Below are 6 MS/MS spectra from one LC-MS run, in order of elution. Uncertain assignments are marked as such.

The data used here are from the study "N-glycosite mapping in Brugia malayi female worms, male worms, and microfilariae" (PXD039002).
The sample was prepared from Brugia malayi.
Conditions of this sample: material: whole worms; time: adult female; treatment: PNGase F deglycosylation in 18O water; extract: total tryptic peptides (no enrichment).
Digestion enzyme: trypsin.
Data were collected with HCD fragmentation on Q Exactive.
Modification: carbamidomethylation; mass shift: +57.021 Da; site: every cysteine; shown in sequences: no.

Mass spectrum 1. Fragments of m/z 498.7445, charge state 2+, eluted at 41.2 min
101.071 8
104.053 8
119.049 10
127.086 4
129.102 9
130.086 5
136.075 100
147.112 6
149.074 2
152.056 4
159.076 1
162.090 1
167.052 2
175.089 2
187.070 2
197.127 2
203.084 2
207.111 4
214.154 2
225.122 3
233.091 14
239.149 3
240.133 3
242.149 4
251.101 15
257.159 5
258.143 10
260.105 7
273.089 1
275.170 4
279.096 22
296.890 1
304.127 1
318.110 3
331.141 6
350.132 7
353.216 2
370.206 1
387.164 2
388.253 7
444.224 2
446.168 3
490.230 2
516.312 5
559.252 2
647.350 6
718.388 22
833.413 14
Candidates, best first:
#1 YDAMQLQK | confident
Formula: C43H69N11O14S; Calculated monoisotopic mass: 995.4746 Da
Matched peaks: 101.071 -> Q immonium, 104.053 -> M immonium, 129.102 -> y1-18, 130.086 -> y1-17, 136.075 -> Y immonium, 147.112 -> y1, 159.076 -> int. DA-28, 175.089 -> int. AM-28, 187.070 -> int. DA, 203.084 -> int. AM, 214.154 -> int. QL-28, 242.149 -> int. QL, 251.101 -> a2, 257.159 -> y2-18, 258.143 -> y2-17, 260.105 -> int. MQ, 275.170 -> y2, 279.096 -> b2, 318.110 -> int. DAM, 331.141 -> int. AMQ, 350.132 -> b3, 370.206 -> int. QLQ, 388.253 -> y3, 444.224 -> int. AMQL, 446.168 -> int. DAMQ, 490.230 -> prec-17^2, 516.312 -> y4, 647.350 -> y5, 718.388 -> y6, 833.413 -> y7

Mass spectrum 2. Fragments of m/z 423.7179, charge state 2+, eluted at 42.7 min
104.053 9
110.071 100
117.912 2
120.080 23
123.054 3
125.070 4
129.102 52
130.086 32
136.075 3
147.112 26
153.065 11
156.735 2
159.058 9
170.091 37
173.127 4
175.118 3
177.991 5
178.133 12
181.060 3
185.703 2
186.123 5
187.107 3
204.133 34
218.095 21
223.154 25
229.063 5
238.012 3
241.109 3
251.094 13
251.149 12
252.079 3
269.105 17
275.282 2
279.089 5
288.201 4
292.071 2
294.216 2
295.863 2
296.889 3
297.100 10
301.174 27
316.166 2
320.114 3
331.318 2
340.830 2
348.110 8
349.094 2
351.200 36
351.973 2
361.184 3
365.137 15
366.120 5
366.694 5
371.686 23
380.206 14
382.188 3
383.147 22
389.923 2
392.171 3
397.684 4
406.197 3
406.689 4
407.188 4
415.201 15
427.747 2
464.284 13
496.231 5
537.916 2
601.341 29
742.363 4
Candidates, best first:
#1 NMHIFGK | confident
Formula: C38H59N11O9S; Calculated monoisotopic mass: 845.4218 Da
Matched peaks: 104.053 -> M immonium, 110.071 -> H immonium, 120.080 -> F immonium, 129.102 -> y1-18, 130.086 -> y1-17, 147.112 -> y1, 186.123 -> y2-18, 187.107 -> y2-17, 204.133 -> y2, 218.095 -> a2, 223.154 -> int. HI-28, 229.063 -> b2-17, 241.109 -> int. MH-28, 251.149 -> int. HI, 269.105 -> int. MH, 301.174 -> y5^2, 351.200 -> y3, 365.137 -> b3-18, 366.120 -> b3-17, 366.694 -> y6^2, 382.188 -> int. MHI, 383.147 -> b3, 415.201 -> prec-17^2, 464.284 -> y4, 496.231 -> b4, 601.341 -> y5

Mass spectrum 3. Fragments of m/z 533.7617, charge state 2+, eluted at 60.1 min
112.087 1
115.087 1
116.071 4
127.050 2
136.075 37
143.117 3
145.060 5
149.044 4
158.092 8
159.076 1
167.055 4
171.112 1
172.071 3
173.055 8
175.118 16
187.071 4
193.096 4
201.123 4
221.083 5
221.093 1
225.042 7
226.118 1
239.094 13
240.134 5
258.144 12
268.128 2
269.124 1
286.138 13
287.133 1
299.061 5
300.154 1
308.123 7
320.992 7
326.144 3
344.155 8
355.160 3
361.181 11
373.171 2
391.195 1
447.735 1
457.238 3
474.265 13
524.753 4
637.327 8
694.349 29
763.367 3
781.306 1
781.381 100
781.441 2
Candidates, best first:
#1 DGISGYLGER | confident
Formula: C45H71N13O17; Calculated monoisotopic mass: 1065.5091 Da
Matched peaks: 112.087 -> R-17 immonium, 136.075 -> Y immonium, 143.117 -> int. GI-28, 145.060 -> a2, 158.092 -> y1-17, 159.076 -> int. GE-28, 171.112 -> int. GI, 173.055 -> b2, 175.118 -> y1, 187.071 -> int. GE, 193.096 -> int. GY-28, 201.123 -> int. IS, 221.093 -> int. GY, 258.144 -> a3, 268.128 -> b3-18, 286.138 -> b3, 287.133 -> y2-17, 300.154 -> int. LGE, 308.123 -> int. SGY, 344.155 -> y3-17, 355.160 -> b4-18, 361.181 -> y3, 373.171 -> b4, 391.195 -> y7^2, 447.735 -> y8^2, 457.238 -> y4-17, 474.265 -> y4, 524.753 -> prec-18^2, 637.327 -> y5, 694.349 -> y6, 763.367 -> b8, 781.381 -> y7

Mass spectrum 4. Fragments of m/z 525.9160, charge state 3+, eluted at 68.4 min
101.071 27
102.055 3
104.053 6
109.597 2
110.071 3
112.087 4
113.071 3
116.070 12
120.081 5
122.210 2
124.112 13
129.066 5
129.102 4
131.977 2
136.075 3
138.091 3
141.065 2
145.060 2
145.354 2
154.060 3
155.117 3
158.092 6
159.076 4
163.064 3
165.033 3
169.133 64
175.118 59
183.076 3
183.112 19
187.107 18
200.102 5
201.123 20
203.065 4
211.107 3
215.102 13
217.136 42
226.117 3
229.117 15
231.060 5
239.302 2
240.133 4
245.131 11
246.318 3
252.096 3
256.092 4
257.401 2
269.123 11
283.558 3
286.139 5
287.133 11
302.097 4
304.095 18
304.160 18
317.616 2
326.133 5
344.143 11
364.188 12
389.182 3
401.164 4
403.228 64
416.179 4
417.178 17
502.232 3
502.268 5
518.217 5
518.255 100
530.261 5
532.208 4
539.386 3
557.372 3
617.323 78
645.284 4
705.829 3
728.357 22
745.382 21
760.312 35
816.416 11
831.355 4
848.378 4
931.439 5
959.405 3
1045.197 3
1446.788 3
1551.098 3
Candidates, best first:
#1 LMGDLDDAQVDVER | confident
Formula: C64H106N18O26S; Calculated monoisotopic mass: 1574.7246 Da
Matched peaks: 101.071 -> Q immonium, 102.055 -> E immonium, 104.053 -> M immonium, 112.087 -> R-17 immonium, 158.092 -> y1-17, 175.118 -> y1, 187.107 -> int. VD-28, 200.102 -> int. AQ, 201.123 -> int. DL-28, 203.065 -> int. DD-28, 215.102 -> int. VD, 217.136 -> a2, 229.117 -> int. DL, 231.060 -> int. DD, 245.131 -> b2, 286.139 -> int. GDL, 287.133 -> y2-17, 302.097 -> int. DDA, 304.095 -> int. MGD, 304.160 -> y2, 344.143 -> int. DLD, 364.188 -> y6-18^2, 389.182 -> a4, 401.164 -> int. GDLD, 403.228 -> y3, 417.178 -> b4, 502.268 -> a5, 518.255 -> y4, 530.261 -> b5, 617.323 -> y5, 645.284 -> b6, 728.357 -> y6-17, 745.382 -> y6, 760.312 -> b7, 816.416 -> y7, 831.355 -> b8, 931.439 -> y8, 959.405 -> b9

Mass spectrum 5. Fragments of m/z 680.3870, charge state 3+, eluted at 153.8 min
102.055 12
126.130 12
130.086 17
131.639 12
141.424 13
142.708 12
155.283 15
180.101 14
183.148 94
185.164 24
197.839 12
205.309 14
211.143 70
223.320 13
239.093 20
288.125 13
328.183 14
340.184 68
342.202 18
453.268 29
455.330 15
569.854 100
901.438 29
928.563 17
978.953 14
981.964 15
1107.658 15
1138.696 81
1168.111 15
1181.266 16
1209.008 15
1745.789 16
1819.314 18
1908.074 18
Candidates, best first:
#1 LM[+15.9949]QNGELVPLEIVLDLVK | tentative
Matched peaks: 102.055 -> E immonium, 130.086 -> y1-17, 340.184 -> int. PLE, 342.202 -> int. ELV, 453.268 -> int. PLEI, 569.854 -> y10^2, 901.438 -> b8, 928.563 -> y8, 1138.696 -> y10, 1908.074 -> y17-18

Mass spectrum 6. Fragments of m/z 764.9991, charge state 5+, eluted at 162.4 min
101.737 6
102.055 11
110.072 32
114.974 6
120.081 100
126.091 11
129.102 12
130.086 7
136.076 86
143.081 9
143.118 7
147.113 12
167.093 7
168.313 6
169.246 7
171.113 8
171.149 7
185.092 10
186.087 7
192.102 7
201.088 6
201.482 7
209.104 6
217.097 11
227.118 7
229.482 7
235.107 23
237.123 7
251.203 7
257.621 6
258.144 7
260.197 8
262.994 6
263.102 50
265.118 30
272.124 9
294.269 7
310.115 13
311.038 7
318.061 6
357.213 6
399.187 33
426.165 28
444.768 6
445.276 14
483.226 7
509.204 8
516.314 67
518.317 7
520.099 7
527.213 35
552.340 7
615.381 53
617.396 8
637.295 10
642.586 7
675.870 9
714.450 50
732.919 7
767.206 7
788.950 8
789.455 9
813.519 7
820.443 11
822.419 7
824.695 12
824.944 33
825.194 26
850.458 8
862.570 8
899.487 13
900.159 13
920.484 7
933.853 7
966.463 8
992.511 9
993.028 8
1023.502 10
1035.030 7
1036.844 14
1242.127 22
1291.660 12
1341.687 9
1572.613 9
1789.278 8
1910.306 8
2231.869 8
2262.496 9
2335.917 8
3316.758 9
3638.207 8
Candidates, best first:
#1 FDYTPSVDTVEGIAHELVAAELIDGHDLVVVAANLK | fairly confident
Formula: C172H270N42O56; Calculated monoisotopic mass: 3819.9571 Da
Matched peaks: 102.055 -> E immonium, 110.072 -> H immonium, 120.081 -> F immonium, 129.102 -> y1-18, 130.086 -> y1-17, 136.076 -> Y immonium, 143.081 -> int. AA, 143.118 -> int. GI-28, 147.113 -> y1, 171.113 -> int. GI, 185.092 -> int. PS, 186.087 -> int. AN, 201.088 -> int. AE, 209.104 -> int. AH, 235.107 -> a2, 237.123 -> int. YT-28, 260.197 -> y2, 263.102 -> b2, 265.118 -> int. YT, 272.124 -> int. AAE, 310.115 -> int. DGH, 357.213 -> y3-17, 399.187 -> int. PSVD, 426.165 -> b3, 445.276 -> y4, 509.204 -> b4-18, 516.314 -> y5, 527.213 -> b4, 615.381 -> y6, 675.870 -> y13^2, 714.450 -> y7, 788.950 -> y15^2, 789.455 -> y15^2 M+1, 813.519 -> y8, 899.487 -> y26^3